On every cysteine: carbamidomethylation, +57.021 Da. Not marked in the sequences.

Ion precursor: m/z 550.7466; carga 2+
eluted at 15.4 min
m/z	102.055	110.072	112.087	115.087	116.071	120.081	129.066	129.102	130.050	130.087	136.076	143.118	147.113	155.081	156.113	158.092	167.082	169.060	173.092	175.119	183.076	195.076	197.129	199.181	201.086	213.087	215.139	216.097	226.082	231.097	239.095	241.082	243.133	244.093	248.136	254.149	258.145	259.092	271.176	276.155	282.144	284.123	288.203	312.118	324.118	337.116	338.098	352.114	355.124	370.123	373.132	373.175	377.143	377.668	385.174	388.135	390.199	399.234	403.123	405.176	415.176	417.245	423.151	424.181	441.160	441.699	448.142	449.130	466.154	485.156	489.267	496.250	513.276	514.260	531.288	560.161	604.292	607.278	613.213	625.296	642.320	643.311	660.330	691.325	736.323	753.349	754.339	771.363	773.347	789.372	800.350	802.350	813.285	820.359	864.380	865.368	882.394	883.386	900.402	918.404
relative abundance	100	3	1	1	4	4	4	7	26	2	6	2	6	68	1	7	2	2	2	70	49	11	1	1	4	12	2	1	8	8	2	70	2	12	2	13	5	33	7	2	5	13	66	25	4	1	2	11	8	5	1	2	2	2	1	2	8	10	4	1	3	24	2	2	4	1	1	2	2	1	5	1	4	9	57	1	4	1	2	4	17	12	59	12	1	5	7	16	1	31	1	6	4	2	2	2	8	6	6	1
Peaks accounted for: imm(E) = 102.055, imm(R-NH3) = 112.087, a2 = 155.081, y1-NH3 = 158.092, int AE-CO = 173.092, y1 = 175.119, b2 = 183.076, int AE = 201.086, int EL-CO = 215.139, int EN-CO = 216.097, int EN-H2O = 226.082, int EE-CO = 231.097, int EE-H2O = 241.082, int EL = 243.133, int EN = 244.093, int EE = 259.092, y2-NH3 = 271.176, a3 = 284.123, y2 = 288.203, b3 = 312.118, int EEN-H2O = 355.124, int EEE-H2O = 370.123, int EEN = 373.132, int EEE = 388.135, y3-H2O = 399.234, y3 = 417.245, b4-H2O = 423.151, b4 = 441.160, y4-H2O = 513.276, y4-NH3 = 514.260, y4 = 531.288, y5-H2O = 642.320, y5 = 660.330, y6-H2O = 771.363, y6 = 789.372, b7 = 813.285, y7-H2O = 900.402
Putative peptide: (pyro)-QAEEENELR (firm, 99%)
Mass error: +0.4 ppm
Share of listed intensity explained: 76%
From protein: Formin-like protein 2 (FMNL2, Q96PY5)
Location: 983-991
Neutral mass: 1099.479 Da

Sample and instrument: Source species: Homo sapiens. Sample conditions: run type: fraction series; material: post-mortem brain tissue; clinical group: dementia; fraction: ERLIC fraction 19. Enzyme used for proteolysis: trypsin. Spectra were acquired by HCD fragmentation.